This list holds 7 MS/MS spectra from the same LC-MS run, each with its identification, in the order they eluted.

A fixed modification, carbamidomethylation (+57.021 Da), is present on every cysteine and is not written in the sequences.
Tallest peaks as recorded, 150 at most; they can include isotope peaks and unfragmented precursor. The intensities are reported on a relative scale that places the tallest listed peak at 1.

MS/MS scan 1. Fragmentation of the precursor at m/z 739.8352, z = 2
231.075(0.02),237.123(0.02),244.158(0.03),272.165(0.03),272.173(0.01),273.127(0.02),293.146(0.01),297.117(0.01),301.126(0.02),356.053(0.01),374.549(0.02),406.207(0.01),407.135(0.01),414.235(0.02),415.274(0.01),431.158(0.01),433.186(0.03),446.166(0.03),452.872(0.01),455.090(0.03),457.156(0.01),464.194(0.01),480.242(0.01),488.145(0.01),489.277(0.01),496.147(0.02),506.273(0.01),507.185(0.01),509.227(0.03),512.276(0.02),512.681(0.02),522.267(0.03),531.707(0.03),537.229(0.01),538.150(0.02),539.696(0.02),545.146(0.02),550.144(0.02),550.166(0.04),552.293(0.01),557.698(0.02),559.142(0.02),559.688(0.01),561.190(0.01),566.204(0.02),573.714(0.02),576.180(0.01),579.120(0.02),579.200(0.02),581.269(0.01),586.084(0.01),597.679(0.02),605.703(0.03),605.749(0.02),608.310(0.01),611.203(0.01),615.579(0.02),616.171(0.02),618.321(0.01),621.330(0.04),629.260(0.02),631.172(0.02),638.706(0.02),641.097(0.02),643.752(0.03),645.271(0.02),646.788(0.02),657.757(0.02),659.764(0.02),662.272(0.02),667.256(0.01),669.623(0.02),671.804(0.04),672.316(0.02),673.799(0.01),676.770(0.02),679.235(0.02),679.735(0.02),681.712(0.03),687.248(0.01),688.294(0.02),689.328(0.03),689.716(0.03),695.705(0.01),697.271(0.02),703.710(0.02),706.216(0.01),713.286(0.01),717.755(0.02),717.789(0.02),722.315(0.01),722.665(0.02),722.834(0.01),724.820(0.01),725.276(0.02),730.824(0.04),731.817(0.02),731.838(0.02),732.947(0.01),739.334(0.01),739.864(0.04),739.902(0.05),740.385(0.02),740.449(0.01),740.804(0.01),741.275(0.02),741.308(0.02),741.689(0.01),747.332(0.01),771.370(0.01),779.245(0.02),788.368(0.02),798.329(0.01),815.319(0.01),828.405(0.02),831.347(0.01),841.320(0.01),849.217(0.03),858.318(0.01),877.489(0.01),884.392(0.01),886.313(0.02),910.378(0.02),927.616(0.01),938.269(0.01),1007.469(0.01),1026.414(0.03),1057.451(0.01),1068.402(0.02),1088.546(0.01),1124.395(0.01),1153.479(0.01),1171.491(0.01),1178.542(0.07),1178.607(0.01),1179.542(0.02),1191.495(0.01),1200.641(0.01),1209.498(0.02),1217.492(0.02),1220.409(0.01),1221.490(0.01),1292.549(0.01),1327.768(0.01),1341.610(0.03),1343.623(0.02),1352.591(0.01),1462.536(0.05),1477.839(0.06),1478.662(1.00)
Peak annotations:
* 272.173 = y(2)
* 301.126 = b(2)
* 522.267 = y(4)
* 581.269 = y(10)-NH3^2
* 621.330 = y(5)
* 730.824 = parent-H2O^2
* 841.320 = b(7)-NH3
* 1007.469 = y(8)
* 1026.414 = b(9)-H2O
* 1178.542 = y(10)
* 1179.542 = y(10) M+1
* 1341.610 = y(11)
* 1478.662 = parent
Leading candidate: HYGNQEEVSYPR
Match probability: 0.90

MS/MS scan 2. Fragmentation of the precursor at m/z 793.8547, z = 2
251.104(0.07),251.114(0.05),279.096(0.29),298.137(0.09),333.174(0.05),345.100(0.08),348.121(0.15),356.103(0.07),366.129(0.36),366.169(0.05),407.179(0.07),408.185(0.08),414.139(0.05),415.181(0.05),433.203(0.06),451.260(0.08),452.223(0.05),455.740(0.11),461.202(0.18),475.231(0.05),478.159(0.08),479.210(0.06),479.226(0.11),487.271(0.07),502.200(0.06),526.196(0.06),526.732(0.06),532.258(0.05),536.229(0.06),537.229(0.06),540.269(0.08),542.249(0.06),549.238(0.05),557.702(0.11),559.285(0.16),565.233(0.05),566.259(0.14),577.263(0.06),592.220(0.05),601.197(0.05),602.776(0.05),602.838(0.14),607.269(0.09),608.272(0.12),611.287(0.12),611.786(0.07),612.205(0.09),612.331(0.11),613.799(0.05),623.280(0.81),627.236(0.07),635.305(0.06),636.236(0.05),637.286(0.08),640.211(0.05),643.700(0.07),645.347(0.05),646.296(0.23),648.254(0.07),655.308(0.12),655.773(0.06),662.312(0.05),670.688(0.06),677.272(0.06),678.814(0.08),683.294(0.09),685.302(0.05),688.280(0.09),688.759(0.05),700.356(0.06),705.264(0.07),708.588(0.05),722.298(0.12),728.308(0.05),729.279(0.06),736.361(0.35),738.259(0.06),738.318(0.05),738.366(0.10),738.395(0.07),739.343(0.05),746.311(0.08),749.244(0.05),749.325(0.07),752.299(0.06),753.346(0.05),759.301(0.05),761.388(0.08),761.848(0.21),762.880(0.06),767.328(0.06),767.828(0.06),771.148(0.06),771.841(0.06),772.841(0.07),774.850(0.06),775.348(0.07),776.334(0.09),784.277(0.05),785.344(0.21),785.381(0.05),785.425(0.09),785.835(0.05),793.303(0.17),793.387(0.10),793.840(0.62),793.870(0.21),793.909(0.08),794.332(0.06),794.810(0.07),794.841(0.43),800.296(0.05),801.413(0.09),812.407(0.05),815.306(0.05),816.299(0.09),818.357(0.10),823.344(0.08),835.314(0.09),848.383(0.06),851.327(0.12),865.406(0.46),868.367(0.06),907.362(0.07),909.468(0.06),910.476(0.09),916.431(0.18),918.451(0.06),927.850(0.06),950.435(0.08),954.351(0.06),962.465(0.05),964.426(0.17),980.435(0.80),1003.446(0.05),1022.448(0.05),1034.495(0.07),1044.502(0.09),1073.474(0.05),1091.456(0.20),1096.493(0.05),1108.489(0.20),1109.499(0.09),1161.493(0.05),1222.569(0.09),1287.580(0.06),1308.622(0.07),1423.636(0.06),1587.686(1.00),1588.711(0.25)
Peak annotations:
* 251.104 = a(2)
* 279.096 = b(2)
* 348.121 = b(3)-H2O
* 366.129 = b(3)
* 408.185 = y(3)
* 415.181 = internal-DELG
* 433.203 = y(8)^2
* 461.202 = b(4)-H2O
* 479.210 = b(4)
* 479.226 = y(4)
* 549.238 = y(5)-NH3
* 559.285 = y(6)-CH4SO
* 566.259 = y(5)
* 602.776 = y(11)-NH3^2
* 607.269 = b(5)
* 611.287 = y(11)^2
* 611.786 = y(11)^2 M+1
* 623.280 = y(6)
* 646.296 = y(12)-NH3^2
* 705.264 = b(6)-NH3
* 722.298 = b(6)
* 736.361 = y(7)
* 761.848 = parent-CH4SO^2
* 785.344 = parent-NH3^2
* 801.413 = y(8)-CH4SO
* 823.344 = a(7)
* 848.383 = y(8)-NH3
* 851.327 = b(7)
* 865.406 = y(8)
* 916.431 = y(9)-CH4SO
* 964.426 = b(8)
* 980.435 = y(9)
* 1003.446 = b(9)-H2O
* 1091.456 = b(10)-NH3
* 1108.489 = b(10)
* 1109.499 = b(10) M+1
* 1161.493 = b(11)-H2O
* 1308.622 = y(12)
* 1423.636 = y(13)
Leading candidate: YDSLQDELGSAM(ox)NK
Match probability: 0.99

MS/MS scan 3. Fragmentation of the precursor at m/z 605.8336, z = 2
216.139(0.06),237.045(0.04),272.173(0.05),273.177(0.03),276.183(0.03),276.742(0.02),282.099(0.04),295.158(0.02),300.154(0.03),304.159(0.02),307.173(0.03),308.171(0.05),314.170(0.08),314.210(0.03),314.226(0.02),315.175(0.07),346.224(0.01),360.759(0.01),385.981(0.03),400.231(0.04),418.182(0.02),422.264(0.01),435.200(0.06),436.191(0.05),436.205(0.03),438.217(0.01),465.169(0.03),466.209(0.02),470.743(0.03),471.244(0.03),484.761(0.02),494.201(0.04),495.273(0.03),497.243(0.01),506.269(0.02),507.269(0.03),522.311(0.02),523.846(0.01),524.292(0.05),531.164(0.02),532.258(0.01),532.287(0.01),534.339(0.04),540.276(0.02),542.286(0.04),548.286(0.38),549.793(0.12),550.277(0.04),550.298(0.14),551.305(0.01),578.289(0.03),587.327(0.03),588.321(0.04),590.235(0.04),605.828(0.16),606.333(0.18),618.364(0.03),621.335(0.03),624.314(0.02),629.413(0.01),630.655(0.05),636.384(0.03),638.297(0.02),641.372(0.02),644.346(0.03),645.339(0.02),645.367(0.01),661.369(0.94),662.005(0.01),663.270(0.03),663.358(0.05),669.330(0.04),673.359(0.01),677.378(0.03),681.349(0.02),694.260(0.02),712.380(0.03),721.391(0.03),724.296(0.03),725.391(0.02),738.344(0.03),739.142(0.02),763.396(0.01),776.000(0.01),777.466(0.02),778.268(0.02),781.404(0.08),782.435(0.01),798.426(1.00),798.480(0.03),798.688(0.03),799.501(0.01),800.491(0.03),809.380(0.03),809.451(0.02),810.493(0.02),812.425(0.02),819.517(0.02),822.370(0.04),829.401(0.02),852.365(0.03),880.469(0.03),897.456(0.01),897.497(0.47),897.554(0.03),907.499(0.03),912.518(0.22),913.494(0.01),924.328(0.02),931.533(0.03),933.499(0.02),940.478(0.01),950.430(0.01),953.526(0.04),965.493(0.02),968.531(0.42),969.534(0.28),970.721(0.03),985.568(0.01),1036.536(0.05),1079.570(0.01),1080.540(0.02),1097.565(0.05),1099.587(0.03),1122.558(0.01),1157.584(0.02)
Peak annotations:
* 300.154 = internal-EAV
* 304.159 = y(2)
* 308.171 = internal-AVH
* 314.170 = b(3)
* 418.182 = y(3)-NH3
* 435.200 = y(3)
* 436.205 = y(3) M+1
* 484.761 = y(8)^2
* 495.273 = internal-HLLM
* 532.287 = b(5)-H2O
* 540.276 = y(9)-H2O^2
* 548.286 = y(4)
* 550.298 = b(5)
* 551.305 = b(5) M+1
* 605.828 = parent^2
* 606.333 = parent^2 M+1
* 644.346 = y(5)-NH3
* 645.367 = b(6)-H2O
* 661.369 = y(5)
* 781.404 = y(6)-NH3
* 798.426 = y(6)
* 880.469 = y(7)-NH3
* 897.497 = y(7)
* 907.499 = b(8)
* 968.531 = y(8)
* 969.534 = y(8) M+1
* 1036.536 = b(9)
* 1079.570 = y(9)-H2O
* 1080.540 = y(9)-NH3
* 1097.565 = y(9)
Leading candidate: IEAVHLLMER
Match probability: 0.99

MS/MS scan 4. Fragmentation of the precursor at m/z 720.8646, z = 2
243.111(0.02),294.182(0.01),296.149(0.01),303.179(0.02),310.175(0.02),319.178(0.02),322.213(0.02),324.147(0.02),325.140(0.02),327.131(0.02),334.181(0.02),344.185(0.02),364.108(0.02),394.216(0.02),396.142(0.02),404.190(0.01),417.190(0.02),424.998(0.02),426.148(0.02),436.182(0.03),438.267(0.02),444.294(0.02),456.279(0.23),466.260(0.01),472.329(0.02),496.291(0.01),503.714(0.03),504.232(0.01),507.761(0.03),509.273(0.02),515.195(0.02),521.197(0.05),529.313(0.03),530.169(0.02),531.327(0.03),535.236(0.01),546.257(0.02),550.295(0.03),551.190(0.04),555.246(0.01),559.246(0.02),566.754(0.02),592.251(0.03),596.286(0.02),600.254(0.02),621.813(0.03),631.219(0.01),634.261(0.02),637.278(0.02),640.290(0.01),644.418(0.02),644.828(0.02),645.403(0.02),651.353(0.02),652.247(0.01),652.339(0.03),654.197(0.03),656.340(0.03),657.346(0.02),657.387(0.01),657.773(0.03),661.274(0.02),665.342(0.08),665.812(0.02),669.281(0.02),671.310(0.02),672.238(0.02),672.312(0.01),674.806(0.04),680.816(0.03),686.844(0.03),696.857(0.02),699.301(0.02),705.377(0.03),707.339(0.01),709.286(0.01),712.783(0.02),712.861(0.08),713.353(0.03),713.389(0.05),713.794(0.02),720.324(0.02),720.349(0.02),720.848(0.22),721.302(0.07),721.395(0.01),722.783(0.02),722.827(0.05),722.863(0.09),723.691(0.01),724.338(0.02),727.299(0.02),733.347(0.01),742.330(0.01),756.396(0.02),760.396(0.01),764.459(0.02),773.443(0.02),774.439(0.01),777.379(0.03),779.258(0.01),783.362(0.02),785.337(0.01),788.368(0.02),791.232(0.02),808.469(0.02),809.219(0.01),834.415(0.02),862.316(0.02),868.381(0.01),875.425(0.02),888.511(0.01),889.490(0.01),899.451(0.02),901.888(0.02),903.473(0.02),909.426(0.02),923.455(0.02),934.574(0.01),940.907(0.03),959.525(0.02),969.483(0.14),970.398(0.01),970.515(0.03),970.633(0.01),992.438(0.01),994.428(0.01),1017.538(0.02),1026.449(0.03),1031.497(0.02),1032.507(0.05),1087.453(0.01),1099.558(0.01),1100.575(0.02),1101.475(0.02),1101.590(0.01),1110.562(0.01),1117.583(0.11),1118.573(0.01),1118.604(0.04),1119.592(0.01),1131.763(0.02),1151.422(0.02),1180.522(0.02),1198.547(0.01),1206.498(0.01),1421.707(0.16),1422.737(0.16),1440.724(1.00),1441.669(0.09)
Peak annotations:
* 296.149 = a(2)
* 324.147 = b(2)
* 444.294 = y(4)
* 531.327 = y(5)
* 550.295 = y(10)-H2O^2
* 644.418 = y(6)
* 652.339 = y(11)^2
* 1100.575 = y(10)-NH3
* 1117.583 = y(10)
* 1440.724 = parent
Leading candidate: HWTENELSGVLR
Match probability: 0.90

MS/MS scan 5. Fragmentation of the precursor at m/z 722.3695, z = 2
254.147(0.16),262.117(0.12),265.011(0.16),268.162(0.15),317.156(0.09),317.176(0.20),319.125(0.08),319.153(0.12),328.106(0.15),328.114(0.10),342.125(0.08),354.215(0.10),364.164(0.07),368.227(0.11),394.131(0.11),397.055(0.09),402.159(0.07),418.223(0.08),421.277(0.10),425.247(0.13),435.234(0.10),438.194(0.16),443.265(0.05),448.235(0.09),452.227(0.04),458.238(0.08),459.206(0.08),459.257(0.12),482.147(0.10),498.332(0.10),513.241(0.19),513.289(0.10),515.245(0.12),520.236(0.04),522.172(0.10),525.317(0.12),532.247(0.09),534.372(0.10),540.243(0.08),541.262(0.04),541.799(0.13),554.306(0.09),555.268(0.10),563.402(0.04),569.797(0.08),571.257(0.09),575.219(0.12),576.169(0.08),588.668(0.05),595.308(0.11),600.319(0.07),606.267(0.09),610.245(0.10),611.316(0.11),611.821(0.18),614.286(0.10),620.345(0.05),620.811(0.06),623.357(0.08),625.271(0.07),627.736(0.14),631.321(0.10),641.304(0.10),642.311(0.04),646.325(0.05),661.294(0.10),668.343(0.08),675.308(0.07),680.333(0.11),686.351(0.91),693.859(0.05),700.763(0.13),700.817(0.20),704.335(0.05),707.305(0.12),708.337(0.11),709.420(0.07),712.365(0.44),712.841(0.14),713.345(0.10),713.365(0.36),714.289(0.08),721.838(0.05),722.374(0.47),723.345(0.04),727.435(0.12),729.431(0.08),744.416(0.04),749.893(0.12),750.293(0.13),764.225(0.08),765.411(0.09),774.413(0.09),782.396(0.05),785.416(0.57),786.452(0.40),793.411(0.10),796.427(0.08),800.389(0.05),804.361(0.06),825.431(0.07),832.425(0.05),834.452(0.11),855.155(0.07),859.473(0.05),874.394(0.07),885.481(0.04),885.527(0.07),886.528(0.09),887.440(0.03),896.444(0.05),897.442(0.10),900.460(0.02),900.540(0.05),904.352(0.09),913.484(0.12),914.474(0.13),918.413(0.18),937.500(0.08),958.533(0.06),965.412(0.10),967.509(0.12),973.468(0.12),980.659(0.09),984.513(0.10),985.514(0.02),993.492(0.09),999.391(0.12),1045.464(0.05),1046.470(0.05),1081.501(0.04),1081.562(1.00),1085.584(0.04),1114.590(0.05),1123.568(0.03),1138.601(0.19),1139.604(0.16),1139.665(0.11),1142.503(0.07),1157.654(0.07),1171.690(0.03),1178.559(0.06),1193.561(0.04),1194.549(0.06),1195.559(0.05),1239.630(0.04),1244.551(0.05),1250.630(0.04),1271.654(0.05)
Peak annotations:
* 448.235 = y(8)-H2O^2
* 513.241 = b(6)-H2O
* 569.797 = y(11)^2
* 611.316 = y(12)-H2O^2
* 611.821 = y(12)-NH3^2
* 641.304 = b(7)-H2O
* 642.311 = b(7)-H2O M+1
* 668.343 = y(6)-H2O
* 686.351 = y(6)
* 693.859 = y(13)^2
* 785.416 = y(7)
* 896.444 = y(8)-NH3
* 913.484 = y(8)
* 984.513 = y(9)
* 985.514 = y(9) M+1
* 1081.562 = y(10)
* 1138.601 = y(11)
* 1139.604 = y(11) M+1
* 1239.630 = y(12)
Leading candidate: GFTGPAQVSSAFFK
Match probability: 0.90

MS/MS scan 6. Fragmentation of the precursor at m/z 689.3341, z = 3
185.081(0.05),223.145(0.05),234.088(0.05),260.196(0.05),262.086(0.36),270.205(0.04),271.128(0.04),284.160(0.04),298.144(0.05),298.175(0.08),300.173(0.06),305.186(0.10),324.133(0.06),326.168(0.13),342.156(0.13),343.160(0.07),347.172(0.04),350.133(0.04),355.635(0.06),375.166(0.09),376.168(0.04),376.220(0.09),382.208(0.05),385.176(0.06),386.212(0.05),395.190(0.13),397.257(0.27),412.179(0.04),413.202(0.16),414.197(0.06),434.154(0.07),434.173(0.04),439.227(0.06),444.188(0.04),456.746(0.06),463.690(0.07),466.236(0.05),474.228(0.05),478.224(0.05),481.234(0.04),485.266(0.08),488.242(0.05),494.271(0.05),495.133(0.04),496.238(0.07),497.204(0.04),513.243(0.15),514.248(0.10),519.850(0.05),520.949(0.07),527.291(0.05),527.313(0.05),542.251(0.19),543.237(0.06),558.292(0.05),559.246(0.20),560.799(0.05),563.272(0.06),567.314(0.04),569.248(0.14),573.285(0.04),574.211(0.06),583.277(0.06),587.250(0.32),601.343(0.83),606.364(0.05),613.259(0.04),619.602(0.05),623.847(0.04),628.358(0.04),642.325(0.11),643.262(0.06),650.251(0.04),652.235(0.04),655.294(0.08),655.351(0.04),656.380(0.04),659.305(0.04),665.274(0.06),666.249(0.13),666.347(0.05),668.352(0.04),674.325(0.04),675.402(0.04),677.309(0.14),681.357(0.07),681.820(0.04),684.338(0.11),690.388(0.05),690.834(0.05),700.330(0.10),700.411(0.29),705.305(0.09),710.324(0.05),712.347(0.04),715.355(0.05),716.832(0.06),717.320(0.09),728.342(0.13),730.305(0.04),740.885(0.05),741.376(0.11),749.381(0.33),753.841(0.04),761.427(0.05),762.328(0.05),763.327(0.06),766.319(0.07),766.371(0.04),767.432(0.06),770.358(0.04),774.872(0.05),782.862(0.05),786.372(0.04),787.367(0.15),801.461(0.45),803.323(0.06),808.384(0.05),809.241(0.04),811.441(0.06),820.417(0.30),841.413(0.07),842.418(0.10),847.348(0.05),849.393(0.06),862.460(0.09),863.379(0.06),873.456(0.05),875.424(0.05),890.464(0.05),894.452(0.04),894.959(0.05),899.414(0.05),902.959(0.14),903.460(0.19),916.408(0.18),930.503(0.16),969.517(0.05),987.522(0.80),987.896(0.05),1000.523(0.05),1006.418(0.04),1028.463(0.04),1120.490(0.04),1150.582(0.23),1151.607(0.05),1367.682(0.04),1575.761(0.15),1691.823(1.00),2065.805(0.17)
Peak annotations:
* 234.088 = a(2)
* 260.196 = y(2)
* 262.086 = b(2)
* 326.168 = internal-IPD
* 342.156 = internal-GFH
* 343.160 = internal-GFH M+1
* 347.172 = a(3)
* 350.133 = internal-EYG
* 375.166 = b(3)
* 376.168 = b(3) M+1
* 397.257 = y(3)
* 413.202 = internal-PDLS
* 456.746 = y(8)-H2O^2
* 485.266 = y(9)-H2O^2
* 494.271 = y(9)^2
* 527.291 = y(4)-NH3
* 569.248 = b(5)-H2O
* 587.250 = b(5)
* 601.343 = y(5)
* 700.330 = b(6)
* 700.411 = y(6)
* 705.305 = internal-PDLSEY
* 787.367 = b(7)
* 801.461 = y(7)
* 894.452 = y(16)-NH3^2
* 894.959 = y(16)-NH3^2 M+1
* 902.959 = y(16)^2
* 903.460 = y(16)^2 M+1
* 916.408 = b(8)
* 930.503 = y(8)
* 969.517 = y(9)-H2O
* 987.522 = y(9)
* 1150.582 = y(10)
* 1691.823 = y(15)
Leading candidate: TCIPDLSEYGETVGFHIK
Match probability: 0.99

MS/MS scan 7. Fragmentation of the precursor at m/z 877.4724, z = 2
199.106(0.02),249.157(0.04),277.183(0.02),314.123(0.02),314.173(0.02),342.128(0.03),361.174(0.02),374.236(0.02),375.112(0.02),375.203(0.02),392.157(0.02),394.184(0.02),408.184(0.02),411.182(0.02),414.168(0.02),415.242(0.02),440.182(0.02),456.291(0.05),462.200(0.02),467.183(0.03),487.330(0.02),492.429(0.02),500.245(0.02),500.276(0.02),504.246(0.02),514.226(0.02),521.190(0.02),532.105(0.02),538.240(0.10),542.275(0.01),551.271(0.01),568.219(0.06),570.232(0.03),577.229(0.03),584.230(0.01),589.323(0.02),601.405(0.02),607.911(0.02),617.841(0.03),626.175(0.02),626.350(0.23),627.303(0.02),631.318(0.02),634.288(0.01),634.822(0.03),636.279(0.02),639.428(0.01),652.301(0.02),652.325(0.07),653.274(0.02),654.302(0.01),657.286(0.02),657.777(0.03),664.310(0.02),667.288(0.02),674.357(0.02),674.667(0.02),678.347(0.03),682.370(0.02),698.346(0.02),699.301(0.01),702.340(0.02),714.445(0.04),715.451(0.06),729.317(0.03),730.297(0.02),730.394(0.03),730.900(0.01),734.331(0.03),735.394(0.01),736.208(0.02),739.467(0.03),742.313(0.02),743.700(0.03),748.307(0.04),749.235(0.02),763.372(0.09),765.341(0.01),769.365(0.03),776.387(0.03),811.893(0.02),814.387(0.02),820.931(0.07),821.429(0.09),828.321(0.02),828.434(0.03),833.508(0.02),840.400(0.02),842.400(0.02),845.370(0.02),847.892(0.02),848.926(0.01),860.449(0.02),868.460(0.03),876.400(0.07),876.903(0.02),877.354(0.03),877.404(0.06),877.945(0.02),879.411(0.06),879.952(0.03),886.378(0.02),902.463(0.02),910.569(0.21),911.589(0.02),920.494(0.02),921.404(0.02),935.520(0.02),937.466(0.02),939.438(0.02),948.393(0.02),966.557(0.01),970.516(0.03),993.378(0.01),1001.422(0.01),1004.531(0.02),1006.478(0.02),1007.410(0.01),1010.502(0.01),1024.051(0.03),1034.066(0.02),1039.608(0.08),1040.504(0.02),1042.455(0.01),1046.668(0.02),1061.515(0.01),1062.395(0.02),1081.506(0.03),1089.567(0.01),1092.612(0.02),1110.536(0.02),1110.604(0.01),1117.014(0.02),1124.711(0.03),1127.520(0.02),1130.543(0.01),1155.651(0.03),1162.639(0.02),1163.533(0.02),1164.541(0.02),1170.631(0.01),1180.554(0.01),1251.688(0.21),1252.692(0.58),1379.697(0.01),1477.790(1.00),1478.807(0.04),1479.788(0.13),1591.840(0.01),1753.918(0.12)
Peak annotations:
* 249.157 = a(2)
* 342.128 = internal-EPD
* 374.236 = y(3)
* 487.330 = y(4)
* 568.219 = internal-PEPDE
* 617.841 = y(11)-NH3^2
* 626.350 = y(11)^2
* 682.370 = y(12)-NH3^2
* 714.445 = y(6)
* 730.394 = y(13)-H2O^2
* 730.900 = y(13)-H2O^2 M+1
* 820.931 = y(14)^2
* 821.429 = y(14)^2 M+1
* 868.460 = parent-H2O^2
* 910.569 = y(8)
* 1039.608 = y(9)
* 1040.504 = b(9)
* 1251.688 = y(11)
* 1477.790 = y(13)
Leading candidate: LYPEPDEPVNILNIK
Match probability: 0.99

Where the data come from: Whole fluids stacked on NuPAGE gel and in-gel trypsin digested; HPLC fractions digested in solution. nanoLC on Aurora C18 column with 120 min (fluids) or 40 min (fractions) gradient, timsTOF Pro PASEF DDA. Proteolytic enzyme: trypsin. Instrument of acquisition: timsTOF Pro.